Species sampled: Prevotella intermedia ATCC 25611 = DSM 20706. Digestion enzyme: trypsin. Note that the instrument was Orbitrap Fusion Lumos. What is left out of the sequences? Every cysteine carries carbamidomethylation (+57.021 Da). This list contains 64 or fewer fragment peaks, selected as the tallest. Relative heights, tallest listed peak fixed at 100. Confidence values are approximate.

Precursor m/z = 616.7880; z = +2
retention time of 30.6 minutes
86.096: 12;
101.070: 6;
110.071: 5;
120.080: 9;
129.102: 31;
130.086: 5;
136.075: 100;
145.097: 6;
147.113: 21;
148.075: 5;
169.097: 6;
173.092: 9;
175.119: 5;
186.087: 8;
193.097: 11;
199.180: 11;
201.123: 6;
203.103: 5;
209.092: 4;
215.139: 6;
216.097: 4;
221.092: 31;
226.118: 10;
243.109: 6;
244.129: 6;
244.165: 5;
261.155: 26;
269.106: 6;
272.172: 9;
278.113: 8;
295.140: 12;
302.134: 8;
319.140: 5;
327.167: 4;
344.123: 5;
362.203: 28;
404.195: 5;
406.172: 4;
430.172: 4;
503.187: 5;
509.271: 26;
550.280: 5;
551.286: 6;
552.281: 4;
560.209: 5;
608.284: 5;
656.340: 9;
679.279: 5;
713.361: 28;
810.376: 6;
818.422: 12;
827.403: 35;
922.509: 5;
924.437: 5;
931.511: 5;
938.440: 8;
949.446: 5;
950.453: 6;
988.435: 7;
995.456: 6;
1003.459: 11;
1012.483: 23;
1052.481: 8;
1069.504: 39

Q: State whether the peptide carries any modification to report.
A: Negative.

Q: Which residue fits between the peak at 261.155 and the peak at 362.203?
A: A difference of 101.048 is observed; it matches threonine (T), residue mass 101.048.

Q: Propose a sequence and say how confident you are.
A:
#1 YGGQNGFFTNK 0.99

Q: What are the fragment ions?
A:
147.113,y1
261.155,y2
362.203,y3
509.271,y4
656.340,y5
713.361,y6
827.403,y7
1012.483,y9
1069.504,y10
221.092,b2
278.113,b3
406.172,b4
129.102,y1-H2O
130.086,y1-NH3
244.129,y2-NH3
810.376,y7-NH3
938.440,y8-NH3
995.456,y9-NH3
1052.481,y10-NH3
503.187,b5-NH3
560.209,b6-NH3
193.097,a2
186.087,internal GQ
216.097,internal TN
243.109,internal QN
319.140,internal NGF
101.070,imm Q
120.080,imm F
136.075,imm Y

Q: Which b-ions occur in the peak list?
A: b2, b3 and b4.

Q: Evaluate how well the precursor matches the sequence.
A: We calculate m/z 616.7884, so the error is -0.6 ppm.

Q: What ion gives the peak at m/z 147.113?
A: Peak m/z 147.113 -> y1: the last residue (K), charge 1+.

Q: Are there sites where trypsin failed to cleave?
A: No missed sites.